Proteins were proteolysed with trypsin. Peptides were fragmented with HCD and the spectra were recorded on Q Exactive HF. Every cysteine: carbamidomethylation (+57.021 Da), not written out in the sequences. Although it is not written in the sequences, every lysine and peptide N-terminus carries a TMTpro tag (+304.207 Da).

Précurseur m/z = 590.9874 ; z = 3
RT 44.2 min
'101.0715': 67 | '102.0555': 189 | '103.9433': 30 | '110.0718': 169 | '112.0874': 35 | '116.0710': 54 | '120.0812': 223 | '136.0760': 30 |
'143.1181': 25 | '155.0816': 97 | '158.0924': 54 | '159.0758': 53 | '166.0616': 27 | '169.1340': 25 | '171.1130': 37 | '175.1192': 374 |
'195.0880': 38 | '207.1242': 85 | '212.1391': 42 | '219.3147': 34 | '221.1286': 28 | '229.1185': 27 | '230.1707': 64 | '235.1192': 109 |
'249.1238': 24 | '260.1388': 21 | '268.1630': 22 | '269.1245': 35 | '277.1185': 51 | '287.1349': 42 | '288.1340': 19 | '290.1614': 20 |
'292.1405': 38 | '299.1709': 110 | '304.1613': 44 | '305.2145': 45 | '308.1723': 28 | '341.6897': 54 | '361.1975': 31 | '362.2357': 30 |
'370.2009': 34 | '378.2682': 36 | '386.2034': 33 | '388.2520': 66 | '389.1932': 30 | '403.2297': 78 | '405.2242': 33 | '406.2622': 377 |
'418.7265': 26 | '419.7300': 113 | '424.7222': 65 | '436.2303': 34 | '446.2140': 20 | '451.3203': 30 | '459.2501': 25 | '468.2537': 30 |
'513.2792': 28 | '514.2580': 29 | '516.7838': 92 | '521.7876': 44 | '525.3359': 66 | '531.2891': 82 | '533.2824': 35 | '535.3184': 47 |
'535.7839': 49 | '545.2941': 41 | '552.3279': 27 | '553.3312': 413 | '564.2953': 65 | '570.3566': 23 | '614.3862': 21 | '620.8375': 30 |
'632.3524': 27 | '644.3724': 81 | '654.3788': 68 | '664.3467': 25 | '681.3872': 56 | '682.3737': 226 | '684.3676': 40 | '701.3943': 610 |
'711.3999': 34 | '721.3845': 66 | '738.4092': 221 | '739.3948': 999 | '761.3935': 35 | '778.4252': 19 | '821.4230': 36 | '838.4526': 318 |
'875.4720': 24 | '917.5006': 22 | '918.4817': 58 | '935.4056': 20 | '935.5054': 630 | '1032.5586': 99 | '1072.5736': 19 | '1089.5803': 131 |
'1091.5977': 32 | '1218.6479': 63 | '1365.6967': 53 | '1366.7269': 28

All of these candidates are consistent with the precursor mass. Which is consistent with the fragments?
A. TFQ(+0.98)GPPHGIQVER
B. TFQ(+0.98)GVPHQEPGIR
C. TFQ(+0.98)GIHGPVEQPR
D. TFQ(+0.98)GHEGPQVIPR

TFQ(+0.98)GPPHGIQVER, labeled A. Matching b and y ions: 22 for A, 14 for B, 10 for C and 10 for D.

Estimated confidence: very high
Fragment ions: 101.0715: imm(Q), 102.0555: imm(E), 110.0718: imm(H), 112.0874: imm(R-NH3), 120.0812: imm(F), 143.1181: GI-CO internal, 155.0816: GP internal, 158.0924: y1-NH3, 171.1130: GI internal, 175.1192: y1, 195.0880: HG internal, 207.1242: PH-CO internal, 229.1185: VE internal, 235.1192: PH internal, 249.1238: FQ(+0.98)-CO internal, 277.1185: FQ(+0.98) internal, 287.1349: y2-NH3, 292.1405: PHG internal, 299.1709: GIQ internal, 304.1613: y2, 305.2145: whole tag, 308.1723: HGI internal, 378.2682: a1, 386.2034: y3-NH3, 389.1932: GPPH internal, 403.2297: y3, 405.2242: PHGI internal, 406.2622: b1, 419.7300: y7 2+, 436.2303: HGIQ internal, 459.2501: y8-H2O 2+, 468.2537: y8 2+, 513.2792: y4-H2O, 514.2580: y4-NH3, 516.7838: y9 2+, 525.3359: a2, 531.2891: y4, 533.2824: PHGIQ internal, 535.3184: b2-H2O, 535.7839: b7 2+, 545.2941: y10 2+, 553.3312: b2, 564.2953: b8 2+, 620.8375: b9 2+, 632.3524: PHGIQV internal, 644.3724: y5, 654.3788: a3, 682.3737: b3, 684.3676: y6-NH3, 701.3943: y6, 711.3999: a4, 721.3845: b4-H2O, 739.3948: b4, 821.4230: y7-NH3, 838.4526: y7, 917.5006: y8-H2O, 918.4817: y8-NH3, 935.5054: y8, 1032.5586: y9, 1089.5803: y10, 1365.6967: y12